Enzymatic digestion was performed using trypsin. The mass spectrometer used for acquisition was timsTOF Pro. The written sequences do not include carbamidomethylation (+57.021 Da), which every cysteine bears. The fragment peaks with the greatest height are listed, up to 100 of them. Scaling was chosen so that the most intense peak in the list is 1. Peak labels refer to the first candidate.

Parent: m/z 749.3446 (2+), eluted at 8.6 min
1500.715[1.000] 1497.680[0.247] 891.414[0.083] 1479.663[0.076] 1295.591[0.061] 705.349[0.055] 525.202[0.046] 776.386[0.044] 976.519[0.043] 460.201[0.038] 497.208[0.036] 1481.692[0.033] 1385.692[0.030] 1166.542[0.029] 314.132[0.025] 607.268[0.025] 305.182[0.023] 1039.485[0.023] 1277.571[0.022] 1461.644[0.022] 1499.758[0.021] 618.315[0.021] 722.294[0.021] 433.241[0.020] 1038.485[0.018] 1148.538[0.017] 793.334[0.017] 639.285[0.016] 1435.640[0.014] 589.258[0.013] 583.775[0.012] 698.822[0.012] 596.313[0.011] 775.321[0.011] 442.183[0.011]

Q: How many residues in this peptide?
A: Residues: 14.

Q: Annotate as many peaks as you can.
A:
305.182 → y3 +TGK
433.241 → y4 +Q
618.315 → y6 +NA
705.349 → y7 +S
776.386 → y8 +A
891.414 → y9 +D
1038.485 → y10 +F
1166.542 → y11 +Q
583.775 → y11++
1295.591 → y12 +E
698.822 → y13++ +T
460.201 → b4
607.268 → b5 +F
722.294 → b6 +D
793.334 → b7 +A
1148.538 → y11-H2O
1277.571 → y12-H2O
639.285 → y12-H2O++
314.132 → b3-H2O
589.258 → b5-H2O
775.321 → b7-H2O
1497.680 → parent
1039.485 → y10 isotope

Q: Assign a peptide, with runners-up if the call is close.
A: TTEQFDASNAQTGK
Reliability: 0.99

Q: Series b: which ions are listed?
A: b4, b5, b6 and b7.

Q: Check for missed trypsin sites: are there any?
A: No, none.

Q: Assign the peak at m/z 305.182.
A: m/z 305.182 = y3; the last 3 residues (TGK), charge 1+.